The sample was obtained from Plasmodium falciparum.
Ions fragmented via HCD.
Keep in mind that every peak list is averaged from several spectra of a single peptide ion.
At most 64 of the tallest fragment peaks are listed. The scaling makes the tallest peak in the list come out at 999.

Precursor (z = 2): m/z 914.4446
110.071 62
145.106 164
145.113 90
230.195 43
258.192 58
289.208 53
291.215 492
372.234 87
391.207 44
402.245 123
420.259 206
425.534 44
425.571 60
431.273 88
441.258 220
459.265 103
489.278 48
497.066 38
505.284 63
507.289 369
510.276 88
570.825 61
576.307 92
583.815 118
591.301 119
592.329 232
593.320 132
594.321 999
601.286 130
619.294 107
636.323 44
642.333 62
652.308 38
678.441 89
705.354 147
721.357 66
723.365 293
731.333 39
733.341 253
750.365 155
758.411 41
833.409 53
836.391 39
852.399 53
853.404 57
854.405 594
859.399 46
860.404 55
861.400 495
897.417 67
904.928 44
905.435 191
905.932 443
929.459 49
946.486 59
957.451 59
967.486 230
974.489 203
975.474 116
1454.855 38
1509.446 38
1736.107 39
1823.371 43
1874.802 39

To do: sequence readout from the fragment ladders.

Precursor m/z 914.4446, charge 2+, neutral mass 1826.875 Da.

The y series is read from the C-terminus and starts from water plus a proton (19.018):
y1 291.215: +272.197 = K(+144.10)
y2 420.259: +129.044 = E
y3 507.289: +87.030 = S
y4 594.321: +87.032 = S
y5 723.365: +129.044 = E
y6 854.405: +131.040 = M
y7 967.486: +113.081 = L/I
How far from the last y ion to MH+? 860.40 = residues left unassigned

Beginning at a proton (1.007), read the b ions from the N-terminus:
b1 258.192: +257.185 = L/I with the terminal +144.10
b2 372.234: +114.042 = N
b3 459.265: +87.031 = S
b ion 619.294: +160.029 = perhaps C + G (order unknown)
b ion 733.341: +114.047 = N
b ion 861.400: +128.059 = Q
b ion 974.489: +113.089 = L/I

What the steps support is [iTRAQ4plex]-LNS[160.029 Da]NQLMESSEK[iTRAQ4plex]; they leave the rest open. L stands for leucine or isoleucine, which have the same mass.

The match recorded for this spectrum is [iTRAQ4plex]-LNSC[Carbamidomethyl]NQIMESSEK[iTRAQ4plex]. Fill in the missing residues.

C[Carbamidomethyl] accounts for the 160.029 gap (calc. 160.031).
Total: 1826.875 Da calculated, 1826.875 Da from the precursor.

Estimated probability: 99%
Annotation:
- 291.215: y(1)
- 420.259: y(2)
- 507.289: y(3)
- 594.321: y(4)
- 723.365: y(5)
- 854.405: y(6)
- 967.486: y(7)
- 258.192: b(1)
- 372.234: b(2)
- 459.265: b(3)
- 619.294: b(4)
- 733.341: b(5)
- 861.400: b(6)
- 974.489: b(7)
- 402.245: y(2)-H2O
- 489.278: y(3)-H2O
- 576.307: y(4)-H2O
- 705.354: y(5)-H2O
- 836.391: y(6)-H2O
- 441.258: b(3)-H2O
- 601.286: b(4)-H2O
- 957.451: b(7)-NH3
- 230.195: a(1)
- 431.273: a(3)
- 591.301: a(4)
- 833.409: a(6)
- 946.486: a(7)
- 905.435: p-H2O^2
- 905.932: p-NH3^2
- 145.106: cleaved tag